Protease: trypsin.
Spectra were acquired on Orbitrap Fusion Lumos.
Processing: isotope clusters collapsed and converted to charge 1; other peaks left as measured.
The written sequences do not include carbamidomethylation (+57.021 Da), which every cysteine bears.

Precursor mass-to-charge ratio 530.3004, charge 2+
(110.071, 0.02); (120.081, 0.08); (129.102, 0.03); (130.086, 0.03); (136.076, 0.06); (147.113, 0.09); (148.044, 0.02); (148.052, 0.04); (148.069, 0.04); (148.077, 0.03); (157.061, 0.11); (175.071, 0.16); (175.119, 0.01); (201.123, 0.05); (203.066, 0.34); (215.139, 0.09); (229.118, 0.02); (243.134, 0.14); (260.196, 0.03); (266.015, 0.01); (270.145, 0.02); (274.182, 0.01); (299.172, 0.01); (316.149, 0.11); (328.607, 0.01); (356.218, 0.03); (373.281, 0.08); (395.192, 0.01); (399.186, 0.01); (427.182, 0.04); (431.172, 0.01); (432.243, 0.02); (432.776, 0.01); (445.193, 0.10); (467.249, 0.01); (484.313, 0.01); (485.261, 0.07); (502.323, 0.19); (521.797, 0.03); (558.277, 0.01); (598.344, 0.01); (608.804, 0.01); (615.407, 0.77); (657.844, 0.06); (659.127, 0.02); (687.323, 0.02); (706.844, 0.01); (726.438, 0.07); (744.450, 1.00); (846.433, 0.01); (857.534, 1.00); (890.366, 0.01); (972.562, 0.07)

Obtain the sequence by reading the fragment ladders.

Taking the precursor at m/z 530.3004 with its charge of 2+, we get a neutral mass of 1058.586 Da.

Series: y; read from: C-terminus; start: water plus a proton (19.018):
y1 147.113: +128.095 = K
y2 260.196: +113.083 = L/I
y3 373.281: +113.085 = L/I
y4 502.323: +129.042 = E
y5 615.407: +113.084 = L/I
y6 744.450: +129.043 = E
y7 857.534: +113.084 = L/I
y8 972.562: +115.028 = D
Remainder from the last y ion to MH+: 87.03 = S

b series, reading in from the N-terminus, initial value a proton (1.007):
b2 203.066: +202.059 = possibly A + M, or D + S
b3 316.149: +113.083 = L/I
b4 445.193: +129.044 = E
b5 558.277: +113.084 = L/I
b6 687.323: +129.046 = E
Step from the final b ion to the whole peptide (MH+ - H2O): 354.26 = an unresolved gap

SDLEIELLK is the matched peptide, and its calculated mass is 1058.586 Da. Telling L from I takes more than these masses.

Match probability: 99%
What each peak is:
  129.102 y1-H2O
  130.086 y1-NH3
  147.113 y1
  175.071 a2
  201.123 int. DL-CO
  203.066 b2
  215.139 int. LE-CO
  229.118 int. DL
  243.134 int. LE
  260.196 y2
  316.149 b3
  356.218 int. LEI
  373.281 y3
  427.182 b4-H2O
  445.193 b4
  484.313 y4-H2O
  485.261 int. LEIE
  502.323 y4
  558.277 b5
  615.407 y5
  687.323 b6
  726.438 y6-H2O
  744.450 y6
  857.534 y7
  972.562 y8